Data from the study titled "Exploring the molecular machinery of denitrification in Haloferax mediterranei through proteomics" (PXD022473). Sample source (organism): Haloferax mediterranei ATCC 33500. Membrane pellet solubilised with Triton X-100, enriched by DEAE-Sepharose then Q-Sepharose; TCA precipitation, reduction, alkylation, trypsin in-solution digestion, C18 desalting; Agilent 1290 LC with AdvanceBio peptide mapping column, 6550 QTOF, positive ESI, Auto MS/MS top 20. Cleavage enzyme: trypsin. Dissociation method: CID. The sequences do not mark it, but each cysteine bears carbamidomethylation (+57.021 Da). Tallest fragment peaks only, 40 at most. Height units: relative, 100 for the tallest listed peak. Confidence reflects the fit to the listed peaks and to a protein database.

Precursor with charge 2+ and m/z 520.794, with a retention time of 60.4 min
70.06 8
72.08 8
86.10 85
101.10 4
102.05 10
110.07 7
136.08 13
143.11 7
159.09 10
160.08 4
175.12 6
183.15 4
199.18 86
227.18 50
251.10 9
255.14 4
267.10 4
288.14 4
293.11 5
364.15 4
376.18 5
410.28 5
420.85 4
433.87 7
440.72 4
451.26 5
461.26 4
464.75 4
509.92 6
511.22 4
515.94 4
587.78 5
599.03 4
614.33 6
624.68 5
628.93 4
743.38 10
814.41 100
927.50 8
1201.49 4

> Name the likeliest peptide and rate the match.
LIAEYLYR
Match confidence: 99%

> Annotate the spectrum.
175.12 y1 | 451.26 y3 | 614.33 y4 | 743.38 y5 | 814.41 y6 | 927.50 y7 | 227.18 b2 | 199.18 a2 | 364.15 int AEY | 86.10 immonium L/I | 102.05 immonium E | 136.08 immonium Y

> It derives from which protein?
Potassium transporter Trk (trkA1, I3R0Q1), residues 121 to 128; the same sequence is also encoded elsewhere (other genes: 1).

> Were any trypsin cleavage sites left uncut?
None.